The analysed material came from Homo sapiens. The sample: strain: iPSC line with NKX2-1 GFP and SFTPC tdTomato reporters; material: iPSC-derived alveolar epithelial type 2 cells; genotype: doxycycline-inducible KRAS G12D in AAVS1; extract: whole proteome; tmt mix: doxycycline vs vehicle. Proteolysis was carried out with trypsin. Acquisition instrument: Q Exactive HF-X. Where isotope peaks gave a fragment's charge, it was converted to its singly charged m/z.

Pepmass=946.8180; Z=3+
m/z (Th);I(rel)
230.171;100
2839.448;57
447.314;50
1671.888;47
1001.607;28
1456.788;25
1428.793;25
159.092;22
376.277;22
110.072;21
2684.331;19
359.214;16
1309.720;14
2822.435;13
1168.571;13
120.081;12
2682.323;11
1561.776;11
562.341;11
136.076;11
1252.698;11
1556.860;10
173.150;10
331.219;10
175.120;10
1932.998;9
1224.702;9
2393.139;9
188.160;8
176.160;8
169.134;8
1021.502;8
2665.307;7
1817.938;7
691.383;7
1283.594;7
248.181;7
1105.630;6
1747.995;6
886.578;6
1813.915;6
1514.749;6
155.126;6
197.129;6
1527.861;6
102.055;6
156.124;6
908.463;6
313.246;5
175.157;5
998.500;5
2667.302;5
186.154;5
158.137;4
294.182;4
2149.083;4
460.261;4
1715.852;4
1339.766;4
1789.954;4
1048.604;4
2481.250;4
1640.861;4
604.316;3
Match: (tmt)-ETGSSK(tmt)GFGFVDFNSEEDAK(tmt) (99%)
Formula: C117[13C]12H195N26[15N]3O42; Intensity explained: 46%; Protein: Nucleolin (NCL, P19338); Organism: Homo sapiens
Marked peaks: {"102.055": "Imm-E", "120.081": "Imm-F", "230.171": "intact tag", "331.219": "a1", "359.214": "b1", "376.277": "y1", "447.314": "y2", "460.261": "b2", "562.341": "y3", "604.316": "b4", "691.383": "y4", "1021.502": "y7", "1048.604": "b6", "1105.630": "b7", "1168.571": "y8", "1224.702": "a8", "1252.698": "b8", "1283.594": "y9", "1309.720": "b9", "1428.793": "a10", "1456.788": "b10", "1789.954": "a13", "1817.938": "b13"}